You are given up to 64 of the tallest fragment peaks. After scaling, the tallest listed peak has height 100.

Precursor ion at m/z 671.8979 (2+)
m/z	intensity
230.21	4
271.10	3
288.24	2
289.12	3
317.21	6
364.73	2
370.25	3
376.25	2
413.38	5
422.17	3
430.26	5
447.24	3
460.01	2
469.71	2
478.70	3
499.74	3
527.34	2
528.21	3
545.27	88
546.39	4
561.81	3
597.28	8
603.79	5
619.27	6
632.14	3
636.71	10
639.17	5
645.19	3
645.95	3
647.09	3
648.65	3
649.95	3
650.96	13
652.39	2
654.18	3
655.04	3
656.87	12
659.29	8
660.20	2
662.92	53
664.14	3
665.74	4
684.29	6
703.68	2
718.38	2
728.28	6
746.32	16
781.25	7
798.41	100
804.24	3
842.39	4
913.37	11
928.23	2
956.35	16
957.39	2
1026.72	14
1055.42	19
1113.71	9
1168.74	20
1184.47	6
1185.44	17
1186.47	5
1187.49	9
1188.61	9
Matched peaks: y2 +IR (288.24), y5 +PLV (597.28), y6 +S (684.29), y7 +N (798.41), y8 +D (913.37), y9 +L (1026.72), b1 +[TMT6plex]-S (317.21), b2 +L (430.26), b3 +D (545.27), b4 +N (659.29), b5 +S (746.32), b7 +PL (956.35), b8 +V (1055.42), b9 +I (1168.74), y2-NH3 (271.10), y3-NH3 (370.25), b3-H2O (527.34), b5-H2O (728.28), a1 (289.12), p-H2O^2 (662.92), b3 iso1 (546.39), b4 iso1 (660.20), b7 iso1 (957.39)
Hits:
  [TMT6plex]-SLDNSPLVIR, probability 99%
PTMs: a TMT 6/10/11-plex tag on the N-terminus | Chemical formula: C56[13C]4H104N15[15N]O18 | Mass error: -0.5 ppm | Explained intensity: 67% | Cleavages seen: 8 of 9

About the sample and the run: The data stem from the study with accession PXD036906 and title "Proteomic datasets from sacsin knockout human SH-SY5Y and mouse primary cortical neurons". The sample was obtained from Mus musculus. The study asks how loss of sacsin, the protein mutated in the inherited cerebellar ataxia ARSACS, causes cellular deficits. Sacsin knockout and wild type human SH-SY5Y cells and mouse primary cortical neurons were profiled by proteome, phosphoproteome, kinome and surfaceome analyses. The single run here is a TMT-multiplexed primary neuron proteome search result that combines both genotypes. The proteins were cleaved with trypsin. Fragmentation: CID. Expect fragment mass errors of up to 0.5 m/z.